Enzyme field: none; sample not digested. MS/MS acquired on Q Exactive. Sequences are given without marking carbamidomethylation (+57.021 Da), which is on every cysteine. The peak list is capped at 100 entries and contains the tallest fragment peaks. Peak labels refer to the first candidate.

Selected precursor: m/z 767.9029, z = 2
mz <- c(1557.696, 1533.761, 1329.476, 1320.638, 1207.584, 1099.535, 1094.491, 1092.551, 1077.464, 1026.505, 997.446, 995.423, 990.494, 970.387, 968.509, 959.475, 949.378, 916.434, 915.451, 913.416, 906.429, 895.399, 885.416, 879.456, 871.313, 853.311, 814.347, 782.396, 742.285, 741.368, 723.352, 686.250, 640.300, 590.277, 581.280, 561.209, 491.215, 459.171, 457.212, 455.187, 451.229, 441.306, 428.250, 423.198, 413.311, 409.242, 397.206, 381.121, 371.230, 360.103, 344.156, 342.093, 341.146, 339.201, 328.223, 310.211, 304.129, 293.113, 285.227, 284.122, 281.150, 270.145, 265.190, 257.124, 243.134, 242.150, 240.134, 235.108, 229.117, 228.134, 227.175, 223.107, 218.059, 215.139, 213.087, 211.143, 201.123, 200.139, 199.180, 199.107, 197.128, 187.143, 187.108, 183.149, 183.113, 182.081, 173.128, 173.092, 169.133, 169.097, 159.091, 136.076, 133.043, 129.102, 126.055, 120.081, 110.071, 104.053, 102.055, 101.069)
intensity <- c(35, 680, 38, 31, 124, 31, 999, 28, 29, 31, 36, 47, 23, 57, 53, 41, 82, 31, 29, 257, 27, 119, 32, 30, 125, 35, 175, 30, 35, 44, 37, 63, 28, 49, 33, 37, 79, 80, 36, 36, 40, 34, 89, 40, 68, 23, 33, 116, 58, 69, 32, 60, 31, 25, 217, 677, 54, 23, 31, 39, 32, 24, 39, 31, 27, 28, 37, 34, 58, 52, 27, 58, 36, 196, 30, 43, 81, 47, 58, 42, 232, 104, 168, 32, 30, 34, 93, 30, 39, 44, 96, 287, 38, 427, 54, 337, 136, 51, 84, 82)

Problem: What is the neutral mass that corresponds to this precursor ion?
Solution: Mass (neutral) 1533.791 Da, computed as (m/z − 1.00728) × 2.

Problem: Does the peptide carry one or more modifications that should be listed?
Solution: No.

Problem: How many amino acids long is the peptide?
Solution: 13 amino acid residues.

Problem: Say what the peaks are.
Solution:
y1 +Y 182.081
y2 +V 281.150
y3 +K 409.242
y8 997.446
y9 +P 1094.491
y10 +L 1207.584
b2 +IT 215.139
b3 +L 328.223
b4 +L 441.306
y9-NH3 1077.464
b2-H2O 197.128
b3-H2O 310.211
a2 187.143
a4 413.311
internal-PNE 341.146
internal-PNEN 455.187
internal-PNENCA 686.250
imm E 102.055
imm C(cam) 133.043
imm Y 136.076

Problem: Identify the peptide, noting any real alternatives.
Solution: ITLLPNENCAKVY
Conf.: very strong

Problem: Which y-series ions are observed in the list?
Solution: y1, y2, y3, y8, y9 and y10.

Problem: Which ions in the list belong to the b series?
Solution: b2, b3 and b4.

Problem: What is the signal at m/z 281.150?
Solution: m/z 281.150 is due to y2, that is, the last 2 residues (VY), charge 1+.